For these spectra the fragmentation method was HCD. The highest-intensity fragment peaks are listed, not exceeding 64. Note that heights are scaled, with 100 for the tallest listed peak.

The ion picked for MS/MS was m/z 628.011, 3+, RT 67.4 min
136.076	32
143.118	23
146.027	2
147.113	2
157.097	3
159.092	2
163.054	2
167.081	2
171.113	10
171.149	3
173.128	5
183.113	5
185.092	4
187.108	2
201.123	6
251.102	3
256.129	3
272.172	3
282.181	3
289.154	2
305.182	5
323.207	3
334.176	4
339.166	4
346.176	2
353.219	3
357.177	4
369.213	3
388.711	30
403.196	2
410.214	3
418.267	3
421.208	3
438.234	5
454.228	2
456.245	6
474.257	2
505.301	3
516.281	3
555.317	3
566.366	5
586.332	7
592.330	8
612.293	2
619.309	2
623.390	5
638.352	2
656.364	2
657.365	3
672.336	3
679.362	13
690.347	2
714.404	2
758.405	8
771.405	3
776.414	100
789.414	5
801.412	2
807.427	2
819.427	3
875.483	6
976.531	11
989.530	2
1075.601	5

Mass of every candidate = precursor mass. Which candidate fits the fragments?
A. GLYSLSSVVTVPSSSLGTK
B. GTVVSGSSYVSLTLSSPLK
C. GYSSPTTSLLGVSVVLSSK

Answer: A, GLYSLSSVVTVPSSSLGTK. b and y ions matched in the spectrum: 15 for A, 1 for B and 1 for C.

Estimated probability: 0.99
Ions assigned: 136.076 (Imm-Y), 143.118 (a2), 147.113 (y1), 157.097 (PS-CO internal), 167.081 (PS-H2O internal), 171.113 (b2), 185.092 (PS internal), 187.108 (SV internal), 201.123 (y4-NH3++), 251.102 (YS internal), 305.182 (y3), 334.176 (b3), 388.711 (y8++), 403.196 (b4-H2O), 418.267 (y4), 421.208 (b4), 505.301 (y5), 516.281 (b5-H2O), 592.330 (y6), 679.362 (y7), 690.347 (b7-H2O), 758.405 (y8-H2O), 776.414 (y8), 789.414 (b8-H2O), 807.427 (b8), 875.483 (y9), 976.531 (y10), 989.530 (b10-H2O), 1075.601 (y11)